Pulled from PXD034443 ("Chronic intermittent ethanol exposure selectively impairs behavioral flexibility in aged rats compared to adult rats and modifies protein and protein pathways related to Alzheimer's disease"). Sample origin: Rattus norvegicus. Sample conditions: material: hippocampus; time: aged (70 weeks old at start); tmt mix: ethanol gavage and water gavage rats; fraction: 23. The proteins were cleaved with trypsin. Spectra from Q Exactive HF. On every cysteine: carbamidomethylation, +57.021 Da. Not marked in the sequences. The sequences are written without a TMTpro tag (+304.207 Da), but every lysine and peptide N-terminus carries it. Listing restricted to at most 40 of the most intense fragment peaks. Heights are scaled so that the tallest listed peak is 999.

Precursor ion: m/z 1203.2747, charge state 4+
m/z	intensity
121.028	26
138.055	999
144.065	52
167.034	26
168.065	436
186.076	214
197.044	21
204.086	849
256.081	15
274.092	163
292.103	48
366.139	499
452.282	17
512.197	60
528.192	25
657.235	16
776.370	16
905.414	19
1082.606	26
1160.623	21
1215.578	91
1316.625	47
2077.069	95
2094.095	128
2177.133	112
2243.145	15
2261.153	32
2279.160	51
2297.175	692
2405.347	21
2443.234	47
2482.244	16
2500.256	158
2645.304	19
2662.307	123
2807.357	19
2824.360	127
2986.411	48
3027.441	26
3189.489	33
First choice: FLN[Glycan:HexNAc5Hex6Fuc1NeuAc2]VTPNVEVNVECR, probability 90%
Formula: C189[13C]7H318N30[15N]2O103S
Error: +3.6 ppm
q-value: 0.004
Species: Rattus norvegicus
Ions assigned:
| m/z | ion |
|---|---|
| 138.06 | HexNAc fragment |
| 204.09 | HexNAc |
| 2297.18 | Y1 |
| 366.14 | HexHexNAc |
| 168.07 | HexNAc-2H2O |
| 186.08 | HexNAc-H2O |
| 274.09 | NeuAc-H2O |
| 2500.26 | Y2 |
| 2094.10 | Y0 |
| 2824.36 | Y4 |
| 2662.31 | Y3 |
| 1215.58 | y10 |
| 512.20 | HexHexNAcFuc |
| 144.07 | HexNAc fragment |
| 292.10 | NeuAc |
| 2986.41 | Y5 |
| 2443.23 | Y1+Fuc |
| 1316.63 | y11 |
| 528.19 | Hex2HexNAc |
| 905.41 | y7 |
| 452.28 | b1 |
| 657.24 | HexHexNAcNeuAc |
| 776.37 | y6 |